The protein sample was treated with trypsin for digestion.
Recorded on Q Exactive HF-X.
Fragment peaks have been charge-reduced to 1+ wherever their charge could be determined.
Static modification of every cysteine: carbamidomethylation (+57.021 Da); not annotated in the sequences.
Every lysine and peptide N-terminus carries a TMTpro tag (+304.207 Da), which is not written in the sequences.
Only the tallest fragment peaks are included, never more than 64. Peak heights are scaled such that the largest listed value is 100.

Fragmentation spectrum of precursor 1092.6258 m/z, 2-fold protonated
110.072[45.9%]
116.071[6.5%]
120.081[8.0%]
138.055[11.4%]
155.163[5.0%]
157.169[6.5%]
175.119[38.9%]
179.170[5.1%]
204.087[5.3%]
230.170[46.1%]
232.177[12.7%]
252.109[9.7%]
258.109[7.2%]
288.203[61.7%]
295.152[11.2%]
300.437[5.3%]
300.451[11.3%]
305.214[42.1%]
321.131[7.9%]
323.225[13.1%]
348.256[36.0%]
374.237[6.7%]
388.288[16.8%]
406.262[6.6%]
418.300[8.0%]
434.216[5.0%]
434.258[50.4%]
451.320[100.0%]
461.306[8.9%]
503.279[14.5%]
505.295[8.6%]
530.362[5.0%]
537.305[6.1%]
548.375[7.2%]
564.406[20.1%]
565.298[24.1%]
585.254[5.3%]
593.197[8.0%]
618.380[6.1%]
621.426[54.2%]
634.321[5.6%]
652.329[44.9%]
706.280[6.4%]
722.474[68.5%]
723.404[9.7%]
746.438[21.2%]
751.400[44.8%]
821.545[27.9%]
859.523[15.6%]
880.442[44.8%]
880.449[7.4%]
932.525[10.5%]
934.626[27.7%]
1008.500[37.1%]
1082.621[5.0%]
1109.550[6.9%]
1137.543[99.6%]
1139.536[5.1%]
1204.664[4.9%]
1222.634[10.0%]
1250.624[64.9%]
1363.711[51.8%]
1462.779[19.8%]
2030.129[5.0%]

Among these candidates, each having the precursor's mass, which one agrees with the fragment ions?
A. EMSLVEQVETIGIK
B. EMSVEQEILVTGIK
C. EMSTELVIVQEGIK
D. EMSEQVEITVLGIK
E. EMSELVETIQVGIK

EMSVEQEILVTGIK, labeled B.

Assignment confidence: 0.99
Annotation: 258.109 (EQ internal), 305.214 (cleaved tag), 406.262 (a1), 434.258 (b1), 451.320 (y1), 537.305 (a2), 564.406 (y2), 565.298 (b2), 621.426 (y3), 634.321 (b3-H2O), 652.329 (b3), 722.474 (y4), 723.404 (a4), 751.400 (b4), 821.545 (y5), 880.442 (b5), 934.626 (y6), 1008.500 (b6), 1109.550 (a7), 1137.543 (b7), 1222.634 (a8), 1250.624 (b8), 1363.711 (b9), 1462.779 (b10)